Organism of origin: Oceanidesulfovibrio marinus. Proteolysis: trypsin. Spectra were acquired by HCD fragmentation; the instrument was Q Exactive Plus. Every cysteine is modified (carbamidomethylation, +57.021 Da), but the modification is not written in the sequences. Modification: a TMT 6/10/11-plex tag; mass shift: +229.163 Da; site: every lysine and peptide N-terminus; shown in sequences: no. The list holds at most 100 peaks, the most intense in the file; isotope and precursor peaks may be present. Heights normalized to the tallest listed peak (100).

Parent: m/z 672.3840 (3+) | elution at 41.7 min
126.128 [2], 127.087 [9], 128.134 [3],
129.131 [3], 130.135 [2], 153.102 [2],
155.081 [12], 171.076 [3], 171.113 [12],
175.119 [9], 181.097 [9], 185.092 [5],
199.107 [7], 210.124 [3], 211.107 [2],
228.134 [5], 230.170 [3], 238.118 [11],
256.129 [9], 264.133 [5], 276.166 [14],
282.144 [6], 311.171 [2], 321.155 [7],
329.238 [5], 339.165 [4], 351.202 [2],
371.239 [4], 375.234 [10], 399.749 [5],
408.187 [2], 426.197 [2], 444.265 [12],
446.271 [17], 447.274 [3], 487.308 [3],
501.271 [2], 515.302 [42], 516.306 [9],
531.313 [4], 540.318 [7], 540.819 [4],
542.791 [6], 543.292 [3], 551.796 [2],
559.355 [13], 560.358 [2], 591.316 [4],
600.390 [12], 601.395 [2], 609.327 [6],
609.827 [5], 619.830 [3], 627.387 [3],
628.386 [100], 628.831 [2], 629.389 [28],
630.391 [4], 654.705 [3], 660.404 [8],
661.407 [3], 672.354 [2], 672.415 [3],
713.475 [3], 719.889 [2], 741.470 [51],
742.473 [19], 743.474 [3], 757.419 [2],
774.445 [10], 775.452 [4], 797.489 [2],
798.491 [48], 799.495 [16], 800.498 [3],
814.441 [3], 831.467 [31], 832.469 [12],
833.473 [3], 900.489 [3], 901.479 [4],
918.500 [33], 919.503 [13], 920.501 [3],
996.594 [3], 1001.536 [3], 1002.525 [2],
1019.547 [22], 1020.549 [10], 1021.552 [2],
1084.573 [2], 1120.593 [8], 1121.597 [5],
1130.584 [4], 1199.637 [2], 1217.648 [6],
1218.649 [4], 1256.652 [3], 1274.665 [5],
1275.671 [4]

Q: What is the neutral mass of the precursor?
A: 2014.130 Da, from (m/z − 1.00728) × 3.

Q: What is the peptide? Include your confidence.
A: VDAIIGPTTSGNTLAVTR
Posterior probability: 0.99
Not ruled out: n/a

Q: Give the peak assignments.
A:
126.128: reporter
127.087: internal-GP-CO
128.134: reporter
129.131: reporter
130.135: reporter
155.081: internal-GP
171.113: internal-IG
175.119: y1
181.097: internal-PT-H2O
199.107: internal-PT
230.170: tag ion
238.118: internal-GPT-H2O
256.129: internal-GPT
276.166: y2
329.238: b1
375.234: y3
444.265: b2
446.271: y4
447.274: y4 13C
487.308: a3
501.271: y10-H2O 2+
515.302: b3
516.306: b3 13C
551.796: y11-H2O 2+
559.355: y5
560.358: y5 13C
600.390: a4
601.395: a4 13C
609.327: y12 2+
609.827: y12 2+ 13C
628.386: b4
628.831: y13-H2O 2+
629.389: b4 13C
630.391: b4 13C2
660.404: y6
661.407: y6 13C
713.475: a5
741.470: b5
742.473: b5 13C
743.474: b5 13C2
757.419: y7-NH3
774.445: y7
775.452: y7 13C
798.491: b6
799.495: b6 13C
800.498: b6 13C2
814.441: y8-NH3
831.467: y8
832.469: y8 13C
833.473: y8 13C2
900.489: y9-H2O
901.479: y9-NH3
918.500: y9
919.503: y9 13C
920.501: y9 13C2
996.594: b8
1001.536: y10-H2O
1002.525: y10-NH3
1019.547: y10
1020.549: y10 13C
1021.552: y10 13C2
1120.593: y11
1121.597: y11 13C
1199.637: y12-H2O
1217.648: y12
1218.649: y12 13C
1256.652: y13-H2O
1274.665: y13
1275.671: y13 13C

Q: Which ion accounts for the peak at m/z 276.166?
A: The peak at m/z 276.166 belongs to y2, i.e. the last 2 residues (TR), charge 1+.

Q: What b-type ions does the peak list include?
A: b1, b2, b3, b4, b5, b6 and b8.

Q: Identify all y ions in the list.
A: y1, y2, y3, y4, y5, y6, y7, y8, y9, y10, y11, y12 and y13.